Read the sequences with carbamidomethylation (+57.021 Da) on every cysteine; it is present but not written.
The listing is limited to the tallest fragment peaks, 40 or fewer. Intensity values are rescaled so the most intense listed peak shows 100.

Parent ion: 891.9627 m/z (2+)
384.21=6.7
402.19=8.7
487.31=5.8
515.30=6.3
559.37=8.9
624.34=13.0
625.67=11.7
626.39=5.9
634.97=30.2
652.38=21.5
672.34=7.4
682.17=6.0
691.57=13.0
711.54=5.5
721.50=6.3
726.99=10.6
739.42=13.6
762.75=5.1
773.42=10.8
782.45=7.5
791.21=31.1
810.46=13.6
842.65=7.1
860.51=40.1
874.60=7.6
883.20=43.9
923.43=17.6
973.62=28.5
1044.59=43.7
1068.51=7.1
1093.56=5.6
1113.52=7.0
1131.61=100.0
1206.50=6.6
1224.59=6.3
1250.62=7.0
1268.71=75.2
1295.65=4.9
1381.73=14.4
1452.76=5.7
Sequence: SDGAALHSAISTIAQNAR
Estimated confidence: confident
Modified residues: none | Molecular formula: C73H123N25O27 | Share of listed intensity explained: 91% | Protein match: NADH-ubiquinone oxidoreductase 75 kDa subunit, mitochondrial (NDUFS1, A0ABM5EMY0) | Position in protein: 485-502
Fragment assignments: 384.21 = b5-H2O, 402.19 = b5, 515.30 = b6, 559.37 = y5, 624.34 = a7, 634.97 = y12²⁺, 652.38 = b7, 672.34 = y6, 691.57 = y13²⁺, 721.50 = b8-H2O, 726.99 = y14²⁺, 739.42 = b8, 762.75 = y15²⁺, 773.42 = y7, 791.21 = y16²⁺, 810.46 = b9, 860.51 = y8, 883.20 = parent-H2O²⁺, 923.43 = b10, 973.62 = y9, 1044.59 = y10, 1093.56 = b12-H2O, 1113.52 = y11-H2O, 1131.61 = y11, 1206.50 = b13-H2O, 1224.59 = b13, 1250.62 = y12-H2O, 1268.71 = y12, 1295.65 = b14, 1381.73 = y13, 1452.76 = y14

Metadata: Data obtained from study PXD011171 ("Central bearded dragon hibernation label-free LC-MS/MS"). The analysed material came from Pogona vitticeps. Enzyme used for proteolysis: trypsin. Instrument | Orbitrap Fusion Lumos. Expect fragment mass errors of up to 0.5 m/z.